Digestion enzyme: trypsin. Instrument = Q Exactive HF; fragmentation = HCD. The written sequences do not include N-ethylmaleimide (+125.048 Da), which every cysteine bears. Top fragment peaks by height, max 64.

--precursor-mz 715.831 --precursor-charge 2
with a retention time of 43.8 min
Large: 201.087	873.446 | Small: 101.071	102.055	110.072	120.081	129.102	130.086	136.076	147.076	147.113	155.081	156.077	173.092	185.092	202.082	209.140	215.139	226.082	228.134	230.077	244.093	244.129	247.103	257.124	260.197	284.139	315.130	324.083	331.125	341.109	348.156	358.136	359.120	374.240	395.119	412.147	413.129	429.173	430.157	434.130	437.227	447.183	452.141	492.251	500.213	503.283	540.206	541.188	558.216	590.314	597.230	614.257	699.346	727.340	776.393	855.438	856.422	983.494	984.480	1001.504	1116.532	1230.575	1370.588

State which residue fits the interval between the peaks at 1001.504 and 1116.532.
Gap: 115.028 | Match: aspartate (D) | Residue mass: 115.027

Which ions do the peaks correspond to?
{"147.11": "y1", "260.20": "y2", "374.24": "y3", "503.28": "y4", "590.31": "y5", "776.39": "y6", "873.45": "y7", "437.23": "y7²⁺", "1001.50": "y8", "1116.53": "y9", "1230.58": "y10", "201.09": "b2", "315.13": "b3", "430.16": "b4", "558.22": "b5", "129.10": "y1-H2O", "130.09": "y1-NH3", "855.44": "y7-H2O", "856.42": "y7-NH3", "983.49": "y8-H2O", "984.48": "y8-NH3", "492.25": "y8-H2O²⁺", "412.15": "b4-H2O", "413.13": "b4-NH3", "540.21": "b5-H2O", "541.19": "b5-NH3", "173.09": "a2", "202.08": "int(ND-CO)", "226.08": "int(EN-H2O)", "228.13": "int(NI)", "230.08": "int(ND)", "244.09": "int(EN)", "284.14": "int(PW)", "331.13": "int(SEN)", "341.11": "int(END-H2O)", "358.14": "int(NDQ)", "359.12": "int(END)", "500.21": "int(PWSE)", "614.26": "int(PWSEN)", "727.34": "int(PWSENI)", "101.07": "imm(Q)", "102.06": "imm(E)"}

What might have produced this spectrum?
{"AENDQPWSENIK": "confident, 99%"}